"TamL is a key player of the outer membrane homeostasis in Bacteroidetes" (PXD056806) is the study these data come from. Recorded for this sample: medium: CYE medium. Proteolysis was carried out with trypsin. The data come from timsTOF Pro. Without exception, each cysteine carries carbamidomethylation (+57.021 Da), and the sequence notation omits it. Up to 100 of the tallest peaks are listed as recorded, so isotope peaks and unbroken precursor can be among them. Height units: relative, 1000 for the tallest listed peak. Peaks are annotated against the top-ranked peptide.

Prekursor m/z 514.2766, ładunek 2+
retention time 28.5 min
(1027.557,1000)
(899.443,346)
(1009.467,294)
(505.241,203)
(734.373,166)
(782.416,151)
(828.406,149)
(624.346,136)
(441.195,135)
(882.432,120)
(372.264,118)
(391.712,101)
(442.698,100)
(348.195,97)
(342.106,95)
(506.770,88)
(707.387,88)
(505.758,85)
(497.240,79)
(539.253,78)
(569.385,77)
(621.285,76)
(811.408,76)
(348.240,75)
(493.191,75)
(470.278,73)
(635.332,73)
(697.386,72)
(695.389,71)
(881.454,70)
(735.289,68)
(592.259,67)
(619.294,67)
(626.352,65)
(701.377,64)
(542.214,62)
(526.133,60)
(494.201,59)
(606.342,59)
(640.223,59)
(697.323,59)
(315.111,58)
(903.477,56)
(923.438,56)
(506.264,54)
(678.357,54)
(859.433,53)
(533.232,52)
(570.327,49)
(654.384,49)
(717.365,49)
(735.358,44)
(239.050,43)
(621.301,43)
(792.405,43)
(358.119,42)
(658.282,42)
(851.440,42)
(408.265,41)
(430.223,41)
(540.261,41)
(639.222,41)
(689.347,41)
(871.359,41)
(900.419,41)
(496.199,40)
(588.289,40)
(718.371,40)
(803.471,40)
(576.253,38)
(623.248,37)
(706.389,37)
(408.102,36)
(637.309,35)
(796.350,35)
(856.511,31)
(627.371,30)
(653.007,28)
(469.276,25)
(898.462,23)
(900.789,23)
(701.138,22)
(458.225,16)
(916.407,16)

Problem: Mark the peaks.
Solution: 570.327 y4; 828.406 y6 +EE; 899.443 y7 +A; 458.225 b4; 621.285 b5 +Y; 734.373 b6 +L; 881.454 b7 +F; 882.432 y7-NH3; 441.195 b4-NH3; 505.758 precursor-NH3++; 506.264 precursor-NH3++ M+1

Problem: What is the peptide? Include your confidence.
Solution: KAEEYLFK (98%)

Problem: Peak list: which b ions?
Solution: b4, b5, b6 and b7.